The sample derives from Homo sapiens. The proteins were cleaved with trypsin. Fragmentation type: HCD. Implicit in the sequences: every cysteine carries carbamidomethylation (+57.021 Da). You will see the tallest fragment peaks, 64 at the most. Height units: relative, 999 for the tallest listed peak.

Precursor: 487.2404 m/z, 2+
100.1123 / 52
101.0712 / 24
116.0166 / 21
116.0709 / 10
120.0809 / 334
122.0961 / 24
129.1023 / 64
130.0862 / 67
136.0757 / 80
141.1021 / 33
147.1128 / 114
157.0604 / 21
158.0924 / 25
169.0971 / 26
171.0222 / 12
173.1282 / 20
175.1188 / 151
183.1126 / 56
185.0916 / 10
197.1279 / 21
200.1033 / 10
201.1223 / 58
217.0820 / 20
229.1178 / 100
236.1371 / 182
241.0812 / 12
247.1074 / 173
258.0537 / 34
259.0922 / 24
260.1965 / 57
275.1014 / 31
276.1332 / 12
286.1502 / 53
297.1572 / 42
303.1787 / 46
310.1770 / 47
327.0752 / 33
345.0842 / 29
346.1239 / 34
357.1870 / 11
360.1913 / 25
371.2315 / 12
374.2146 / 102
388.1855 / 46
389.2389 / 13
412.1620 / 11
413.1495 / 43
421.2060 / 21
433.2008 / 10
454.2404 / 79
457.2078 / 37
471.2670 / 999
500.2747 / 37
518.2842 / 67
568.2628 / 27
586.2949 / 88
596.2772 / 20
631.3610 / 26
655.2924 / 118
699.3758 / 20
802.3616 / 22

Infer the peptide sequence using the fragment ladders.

The precursor has m/z 487.2404 and charge 2+, which gives a neutral mass of 972.466 Da.

Starting from water plus a proton (19.018), the y series reads from the C-terminus:
y1 175.1188: +156.1010 = R
y2 303.1787: +128.0599 = Q
y3 374.2146: +71.0359 = A
y4 471.2670: +97.0524 = P
y5 586.2949: +115.0279 = D
y6 699.3758: +113.0809 = L/I
Last y ion to MH+: 274.10 = unidentified residues

b ladder, read from the N-terminal end, beginning with a proton (1.007):
b? 275.1014: +274.0941 = unidentified residues
b? 388.1855: +113.0841 = L/I

That gives [274.0941 Da]LDPAQR; these steps do not settle the rest. Mass does not tell L from I, so L stands for either.

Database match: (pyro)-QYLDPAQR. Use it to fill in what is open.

- (pyro)-QY: calculated 274.095, observed 274.0941
Its calculated mass is 972.466 Da, and the precursor gives 972.466.

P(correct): 99%
Peak labels:
m/z 471.2670: y4
m/z 236.1371: y4(2+)
m/z 247.1074: a2
m/z 175.1188: y1
m/z 374.2146: y3
m/z 229.1178: int. LD
m/z 586.2949: y5
m/z 136.0757: Y immonium
m/z 454.2404: y4-NH3
m/z 201.1223: int. LD-CO
m/z 286.1502: y2-NH3
m/z 388.1855: b3
m/z 303.1787: y2
m/z 297.1572: int. PAQ
m/z 141.1021: int. PA-CO
m/z 275.1014: b2
m/z 169.0971: int. PA
m/z 360.1913: a3
m/z 158.0924: y1-NH3
m/z 101.0712: Q immonium
m/z 699.3758: y6
m/z 357.1870: y3-NH3
m/z 200.1033: int. AQ